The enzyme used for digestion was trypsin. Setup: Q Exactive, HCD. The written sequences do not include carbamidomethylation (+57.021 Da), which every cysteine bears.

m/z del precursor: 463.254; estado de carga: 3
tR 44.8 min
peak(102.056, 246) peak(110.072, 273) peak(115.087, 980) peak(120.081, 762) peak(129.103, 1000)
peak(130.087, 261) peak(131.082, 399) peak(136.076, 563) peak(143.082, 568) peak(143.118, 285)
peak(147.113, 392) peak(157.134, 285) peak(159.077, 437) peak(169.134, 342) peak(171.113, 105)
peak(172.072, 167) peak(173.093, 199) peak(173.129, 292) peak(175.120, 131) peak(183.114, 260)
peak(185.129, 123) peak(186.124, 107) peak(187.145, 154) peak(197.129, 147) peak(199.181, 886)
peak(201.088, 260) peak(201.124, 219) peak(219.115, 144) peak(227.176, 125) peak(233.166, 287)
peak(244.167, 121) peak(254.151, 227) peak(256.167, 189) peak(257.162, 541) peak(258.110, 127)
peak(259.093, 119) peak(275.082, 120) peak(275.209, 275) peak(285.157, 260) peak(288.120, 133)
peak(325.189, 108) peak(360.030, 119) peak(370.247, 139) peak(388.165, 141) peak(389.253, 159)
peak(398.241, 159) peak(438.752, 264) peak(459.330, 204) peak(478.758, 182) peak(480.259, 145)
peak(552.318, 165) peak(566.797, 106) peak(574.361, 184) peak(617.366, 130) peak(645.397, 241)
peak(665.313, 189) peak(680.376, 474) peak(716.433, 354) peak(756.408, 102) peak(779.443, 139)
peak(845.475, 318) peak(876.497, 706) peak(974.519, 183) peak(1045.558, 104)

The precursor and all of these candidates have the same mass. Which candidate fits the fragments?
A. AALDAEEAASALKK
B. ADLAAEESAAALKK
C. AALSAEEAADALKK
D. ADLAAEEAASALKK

Which one? C, AALSAEEAADALKK.

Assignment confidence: secure
Peak annotations: 129.103 y1-H2O; 115.087 a2; 143.082 b2; 147.113 y1; 716.433 y7; 845.475 y8; 275.209 y2; 130.087 y1-NH3; 102.056 imm(E); 645.397 y6; 459.330 y4; 256.167 b3; 574.361 y5; 974.519 y9; 478.758 y9-H2O²⁺; 288.120 internal-SAE; 258.110 internal-AAD; 325.189 b4-H2O; 566.797 y11²⁺; 1045.558 y10
Probable co-eluting peptide: IIGGGLPVGAYGGKK, charge 3, m/z 462.94; its peaks: 227.176 b2; 389.253 y4; 398.241 b5; 552.318 y5; 680.376 y7; 779.443 y8; 876.497 y9